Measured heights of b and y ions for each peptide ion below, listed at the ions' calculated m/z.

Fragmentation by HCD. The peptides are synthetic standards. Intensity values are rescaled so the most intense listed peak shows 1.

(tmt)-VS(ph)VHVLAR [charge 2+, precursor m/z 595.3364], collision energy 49
175.119/1.00 (y1+)
246.156/0.19 (y2+)
298.187/0.03 (y5++)
329.239/0.31 (b1+)
359.240/0.18 (y3+)
366.686/0.06 (b4++)
458.309/0.16 (y4+)
595.367/0.13 (y5+)
694.436/0.07 (y6+)
732.364/0.02 (b4+)

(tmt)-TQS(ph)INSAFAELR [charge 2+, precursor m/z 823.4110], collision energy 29
175.119/0.46 (y1+)
288.203/1.00 (y2+)
331.218/0.30 (b1+)
417.246/0.05 (y3+)
459.276/0.29 (b2+)
488.283/0.11 (y4+)
635.351/0.13 (y5+)
706.388/0.12 (y6+)
793.420/0.16 (y7+)
853.402/0.05 (b5+)
907.463/0.21 (y8+)
940.434/0.03 (b6+)
1011.471/0.03 (b7+)
1020.547/0.36 (y9+)
1158.539/0.05 (b8+)
1229.577/0.04 (b9+)
1358.619/0.11 (b10+)
1471.703/0.04 (b11+)

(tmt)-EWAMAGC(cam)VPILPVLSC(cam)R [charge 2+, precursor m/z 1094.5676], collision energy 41
175.119/0.20 (y1+)
335.150/0.08 (y2+)
359.213/1.00 (b1+)
422.182/0.08 (y3+)
535.266/0.07 (y4+)
545.292/0.66 (b2+)
616.329/0.72 (b3+)
634.334/0.03 (y5+)
731.387/0.25 (y6+)
747.370/0.42 (b4+)
818.407/0.20 (b5+)
844.471/0.07 (y7+)
875.428/0.16 (b6+)
1035.459/0.27 (b7+)
1054.608/0.29 (y9+)
1134.527/0.12 (b8+)
1153.676/0.05 (y10+)
1370.728/0.06 (y12+)
1441.765/0.07 (y13+)

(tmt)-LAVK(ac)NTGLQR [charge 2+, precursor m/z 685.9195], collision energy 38
175.119/1.00 (y1+)
303.178/0.10 (y2+)
343.254/0.96 (b1+)
414.291/0.90 (b2+)
416.262/0.05 (y3+)
449.782/0.12 (b6++)
473.283/0.22 (y4+)
478.292/0.03 (b7++)
513.360/0.52 (b3+)
534.834/0.02 (b8++)
574.331/0.15 (y5+)
683.465/0.41 (b4+)
688.374/0.17 (y6+)
797.508/0.22 (b5+)
858.479/0.27 (y7+)
898.556/0.12 (b6+)
955.577/0.27 (b7+)
957.548/0.22 (y8+)
1028.585/0.56 (y9+)
1068.661/0.10 (b8+)

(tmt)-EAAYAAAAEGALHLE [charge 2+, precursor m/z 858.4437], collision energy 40
148.060/0.03 (y1+)
261.145/0.14 (y2+)
359.213/0.45 (b1+)
398.203/0.63 (y3+)
430.250/0.50 (b2+)
501.287/0.80 (b3+)
511.287/0.04 (y4+)
639.346/0.03 (y6+)
664.350/0.78 (b4+)
735.387/1.00 (b5+)
806.425/0.99 (b6+)
877.462/0.71 (b7+)
948.499/0.31 (b8+)
1077.541/0.18 (b9+)
1134.563/0.28 (b10+)
1205.600/0.27 (b11+)
1318.684/0.05 (b12+)

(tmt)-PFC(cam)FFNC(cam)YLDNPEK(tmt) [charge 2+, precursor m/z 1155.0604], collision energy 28
376.276/0.34 (y1+)
474.291/0.11 (b2+)
505.318/0.01 (y2+)
602.371/0.52 (y3+)
634.322/0.12 (b3+)
716.414/1.00 (y4+)
781.390/0.12 (b4+)
831.441/0.15 (y5+)
928.459/0.11 (b5+)
944.525/0.07 (y6+)
1042.502/0.08 (b6+)
1107.588/0.06 (y7+)
1202.532/0.05 (b7+)
1267.619/0.03 (y8+)
1365.596/0.04 (b8+)
1381.662/0.04 (y9+)
1478.680/0.03 (b9+)
1528.730/0.02 (y10+)
1593.707/0.18 (b10+)
1707.750/0.05 (b11+)

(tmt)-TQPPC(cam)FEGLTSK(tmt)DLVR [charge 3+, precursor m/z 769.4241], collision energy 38
175.119/0.37 (y1+)
274.187/0.03 (y2+)
331.218/0.38 (b1+)
387.271/0.49 (y3+)
430.282/0.03 (y5++)
459.276/1.00 (b2+)
473.798/0.04 (y6++)
502.298/0.05 (y4+)
524.322/0.05 (y7++)
556.329/0.04 (b3+)
580.864/0.02 (y8++)
609.374/0.24 (y9++)
673.896/0.03 (y10++)
747.430/0.05 (y11++)
813.413/0.12 (b5+)
827.445/0.06 (y12++)
859.556/0.02 (y5+)
875.972/0.21 (y13++)
902.987/0.02 (b12++)
924.498/0.52 (y14++)
946.588/0.04 (y6+)
960.500/0.19 (b13++)
1017.043/0.04 (b14++)
1047.636/0.07 (y7+)
1066.577/0.07 (b15++)
1089.524/0.04 (b7+)
1146.545/0.04 (b8+)
1160.720/0.02 (y8+)
1217.741/0.07 (y9+)
1346.784/0.03 (y10+)
1493.853/0.02 (y11+)